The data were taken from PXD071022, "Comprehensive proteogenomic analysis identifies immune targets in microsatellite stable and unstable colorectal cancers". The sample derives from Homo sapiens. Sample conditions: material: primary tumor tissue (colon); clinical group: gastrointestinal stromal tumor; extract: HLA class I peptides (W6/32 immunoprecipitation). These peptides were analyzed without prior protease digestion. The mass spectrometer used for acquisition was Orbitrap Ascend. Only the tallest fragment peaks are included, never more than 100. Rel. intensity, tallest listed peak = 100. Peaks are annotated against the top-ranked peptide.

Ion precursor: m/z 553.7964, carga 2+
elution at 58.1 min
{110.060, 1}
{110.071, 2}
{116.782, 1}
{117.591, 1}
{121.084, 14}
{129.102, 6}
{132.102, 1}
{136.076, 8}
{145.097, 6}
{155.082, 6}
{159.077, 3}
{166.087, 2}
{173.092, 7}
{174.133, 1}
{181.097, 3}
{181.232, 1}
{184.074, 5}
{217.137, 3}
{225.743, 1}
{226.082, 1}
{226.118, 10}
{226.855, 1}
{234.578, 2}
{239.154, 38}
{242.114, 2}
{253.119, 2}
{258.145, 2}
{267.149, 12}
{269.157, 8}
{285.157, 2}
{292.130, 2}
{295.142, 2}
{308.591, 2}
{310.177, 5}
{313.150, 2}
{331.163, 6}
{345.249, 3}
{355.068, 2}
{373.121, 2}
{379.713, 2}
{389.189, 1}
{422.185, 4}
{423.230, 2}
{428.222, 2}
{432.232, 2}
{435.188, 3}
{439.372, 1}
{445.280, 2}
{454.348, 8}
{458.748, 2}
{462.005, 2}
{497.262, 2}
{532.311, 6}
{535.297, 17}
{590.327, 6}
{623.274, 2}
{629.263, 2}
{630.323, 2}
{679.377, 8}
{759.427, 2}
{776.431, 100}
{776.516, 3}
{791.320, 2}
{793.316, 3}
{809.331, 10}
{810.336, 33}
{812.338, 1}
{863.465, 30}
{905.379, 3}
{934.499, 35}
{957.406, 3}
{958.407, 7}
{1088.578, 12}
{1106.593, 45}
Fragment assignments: y1-H2O = 129.10, a2 = 145.10, b2-H2O = 155.08, int(AS) = 159.08, b2 = 173.09, b3-H2O = 226.12, y2-NH3 = 258.15, int(FSG) = 292.13, b4-H2O = 313.15, b4 = 331.16, y7-H2O^2 = 379.71, y8-H2O^2 = 423.23, b5 = 428.22, y8^2 = 432.23, y4 = 445.28, y9-H2O^2 = 458.75, y5 = 532.31, int(PFSGLQ) = 630.32, y6 = 679.38, y7 = 776.43, y8 = 863.47, y9 = 934.50, p = 1106.59
Candidates, best first:
* ATASPFSGLQK (0.99)
Modified residues: none
Formula: C49H79N13O16
Precursor error: +1.3 ppm
Intensity explained: 53%
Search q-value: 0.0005
Protein: Mitogen-activated protein kinase-binding protein 1 (MAPKBP1, O60336)
Residues: 1185-1195